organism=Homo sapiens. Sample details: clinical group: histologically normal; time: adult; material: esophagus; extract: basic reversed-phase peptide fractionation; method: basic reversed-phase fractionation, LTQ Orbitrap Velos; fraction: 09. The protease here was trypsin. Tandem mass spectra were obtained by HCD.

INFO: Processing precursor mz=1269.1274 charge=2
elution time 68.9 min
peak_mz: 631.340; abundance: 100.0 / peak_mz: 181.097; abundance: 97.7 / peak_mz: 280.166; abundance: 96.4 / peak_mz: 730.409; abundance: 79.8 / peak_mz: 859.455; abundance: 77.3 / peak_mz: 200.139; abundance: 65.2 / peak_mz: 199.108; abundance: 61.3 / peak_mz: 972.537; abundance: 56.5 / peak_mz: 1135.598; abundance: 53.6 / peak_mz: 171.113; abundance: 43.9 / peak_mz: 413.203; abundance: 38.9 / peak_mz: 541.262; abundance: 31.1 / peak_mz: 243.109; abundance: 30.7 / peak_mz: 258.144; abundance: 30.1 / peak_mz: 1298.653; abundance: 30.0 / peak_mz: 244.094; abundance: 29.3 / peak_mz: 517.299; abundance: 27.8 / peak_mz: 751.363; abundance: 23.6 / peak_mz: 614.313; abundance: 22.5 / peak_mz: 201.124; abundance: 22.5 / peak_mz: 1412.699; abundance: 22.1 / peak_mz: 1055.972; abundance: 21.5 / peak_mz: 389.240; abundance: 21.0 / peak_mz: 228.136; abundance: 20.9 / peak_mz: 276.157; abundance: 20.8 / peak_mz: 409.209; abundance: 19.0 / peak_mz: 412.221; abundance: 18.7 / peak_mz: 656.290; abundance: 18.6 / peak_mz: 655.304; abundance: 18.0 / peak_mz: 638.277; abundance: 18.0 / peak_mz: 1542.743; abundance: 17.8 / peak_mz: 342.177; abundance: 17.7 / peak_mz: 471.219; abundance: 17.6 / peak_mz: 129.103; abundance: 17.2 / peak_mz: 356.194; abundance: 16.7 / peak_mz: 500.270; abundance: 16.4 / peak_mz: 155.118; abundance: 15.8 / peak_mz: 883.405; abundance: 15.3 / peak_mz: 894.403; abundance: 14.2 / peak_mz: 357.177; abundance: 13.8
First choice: NIPTVNEN(deam)LENYYLEVNQLEK
Est. probability: 65%
Runners-up: NIPTVN(deam)ENLENYYLEVNQLEK (20%); N(deam)IPTVNENLENYYLEVNQLEK (5%); NIPTVNENLEN(deam)YYLEVNQLEK (5%)
Localization is not certain.
Source protein: Lumican (LUM, P51884)
Taxon: Homo sapiens
Fragment ions (top candidate): 276.157 (y2), 389.240 (y3), 517.299 (y4), 631.340 (y5), 730.409 (y6), 859.455 (y7), 972.537 (y8), 1135.598 (y9), 1298.653 (y10), 1412.699 (y11), 228.136 (b2), 883.405 (b8), 129.103 (y1-H2O), 258.144 (y2-H2O), 500.270 (y4-NH3), 614.313 (y5-NH3), 409.209 (b4-NH3), 751.363 (b7-NH3), 200.139 (a2), 171.113 (int PT-CO), 181.097 (int PT-H2O), 199.108 (int PT), 201.124 (int TV), 243.109 (int NQ), 244.094 (int NE), 342.177 (int VNQ), 356.194 (int NQL), 357.177 (int LEN), 412.221 (int PTVN), 471.219 (int EVNQ), 541.262 (int PTVNE), 656.290 (int PTVNEN(deam))